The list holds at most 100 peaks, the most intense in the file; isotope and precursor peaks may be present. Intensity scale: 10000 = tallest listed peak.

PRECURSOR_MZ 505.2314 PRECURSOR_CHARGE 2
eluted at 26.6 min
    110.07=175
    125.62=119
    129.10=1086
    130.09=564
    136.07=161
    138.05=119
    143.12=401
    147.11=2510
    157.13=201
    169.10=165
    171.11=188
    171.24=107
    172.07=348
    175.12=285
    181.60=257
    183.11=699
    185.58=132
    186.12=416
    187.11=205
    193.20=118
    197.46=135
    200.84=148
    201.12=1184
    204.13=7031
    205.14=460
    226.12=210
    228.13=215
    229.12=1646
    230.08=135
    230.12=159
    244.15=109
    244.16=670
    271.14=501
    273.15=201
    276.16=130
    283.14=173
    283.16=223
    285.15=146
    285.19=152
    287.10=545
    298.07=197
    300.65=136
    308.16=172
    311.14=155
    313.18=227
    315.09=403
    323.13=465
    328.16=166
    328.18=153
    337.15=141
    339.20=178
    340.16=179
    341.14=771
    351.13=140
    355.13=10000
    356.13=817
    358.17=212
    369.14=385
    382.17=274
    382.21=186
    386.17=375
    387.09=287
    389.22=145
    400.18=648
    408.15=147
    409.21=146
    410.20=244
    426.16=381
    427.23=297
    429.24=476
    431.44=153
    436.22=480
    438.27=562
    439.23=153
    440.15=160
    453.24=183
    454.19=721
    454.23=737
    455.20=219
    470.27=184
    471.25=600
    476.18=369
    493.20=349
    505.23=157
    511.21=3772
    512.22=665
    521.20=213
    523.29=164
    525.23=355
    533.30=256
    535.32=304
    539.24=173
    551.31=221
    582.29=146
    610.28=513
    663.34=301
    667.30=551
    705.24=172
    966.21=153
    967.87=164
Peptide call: LDNGVGVC(+47.98)GK
ID confidence: very likely
Calculated monoisotopic mass: 1008.4546 Da; Precursor mass error: -6.3 ppm; Neutral mass: 1008.448 Da
Explained peaks: y1-H2O 129.10; y1-NH3 130.09; y1 147.11; internal-NG 172.07; y2-H2O 186.12; y2-NH3 187.11; a2 201.12; y2 204.13; y2 M+1 205.14; b2 229.12; internal-DN 230.08; b2 M+1 230.12; internal-NGV 271.14; internal-DNG 287.10; internal-GVGV 313.18; internal-NGVG 328.16; y3 355.13; y3 M+1 356.13; b4-H2O 382.17; internal-DNGV 386.17; b4 400.18; y4 454.19; y4 M+1 455.20; parent++ 505.23; y5 511.21; y5 M+1 512.22; b6-NH3 539.24; y6 610.28; y7 667.30

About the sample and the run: Proteins were cut into peptides with trypsin. Acquisition: HCD on Orbitrap Fusion Lumos.